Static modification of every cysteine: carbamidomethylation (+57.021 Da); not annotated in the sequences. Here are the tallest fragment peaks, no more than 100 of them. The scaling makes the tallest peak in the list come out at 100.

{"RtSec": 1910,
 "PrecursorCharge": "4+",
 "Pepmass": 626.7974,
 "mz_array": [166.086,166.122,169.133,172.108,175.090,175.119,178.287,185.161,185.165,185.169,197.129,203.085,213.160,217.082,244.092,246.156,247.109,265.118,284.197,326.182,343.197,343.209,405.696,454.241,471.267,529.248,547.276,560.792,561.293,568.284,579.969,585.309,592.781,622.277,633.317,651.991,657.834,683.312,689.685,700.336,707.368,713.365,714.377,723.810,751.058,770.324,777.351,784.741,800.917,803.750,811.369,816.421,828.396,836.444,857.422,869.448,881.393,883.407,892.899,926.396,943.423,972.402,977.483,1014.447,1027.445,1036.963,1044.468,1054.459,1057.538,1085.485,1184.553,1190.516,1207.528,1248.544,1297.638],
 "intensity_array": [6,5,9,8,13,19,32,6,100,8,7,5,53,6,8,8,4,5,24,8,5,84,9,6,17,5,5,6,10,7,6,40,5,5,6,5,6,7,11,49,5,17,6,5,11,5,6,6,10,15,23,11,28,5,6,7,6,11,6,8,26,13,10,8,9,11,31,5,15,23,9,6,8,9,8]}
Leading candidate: LVAMGGIGHTSCLYTDQDNQPAR
Match probability: 99%
Modifications: only the fixed ones; Elemental formula: C104H166N32O36S2; Precursor mass error: +0.8 ppm; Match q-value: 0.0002; Protein match: Bifunctional aldehyde-alcohol dehydrogenase AdhE (adhE, P0A9Q8); Neutral mass: 2503.160 Da; Residues whose order the peaks leave open: L1-V2, M4-H9, T10-C12
Interpreted peaks: 185.165 a2; 343.209 y3; 213.160 b2; 700.336 y6; 585.309 y5; 1044.468 y9; 828.396 y7; 943.423 y8; 284.197 b3; 811.369 y7-NH3; 175.119 y1; 471.267 y4; 175.090 int(AM-CO); 1036.963 y19-NH3²⁺; 1184.553 b12; 405.696 y7-H2O²⁺; 1027.445 y9-NH3; 244.092 int(DQ); 1207.528 y10; 172.108 y3²⁺; 326.182 y3-NH3; 246.156 y2; 926.396 y8-NH3; 1297.638 b13; 568.284 y5-NH3; 683.312 y6-NH3; 217.082 int(TD); 1190.516 y10-NH3; 592.781 b12²⁺; 203.085 int(AM); 265.118 int(YT); 836.444 b9; 247.109 int(YT-H2O)

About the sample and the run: The origin of the sample is Escherichia coli. Recorded for this sample: run type: fraction series; strain: K12; material: affinity pull-down eluate from cell lysate; genotype: SPA-tagged nusG; treatment: anti-FLAG pull-down, bait NusG; extract: sulfo-SDA crosslinked tryptic peptides, peptide size exclusion fraction; fraction: SEC fraction 08. Protease: trypsin. Acquisition was done on Orbitrap Fusion Lumos.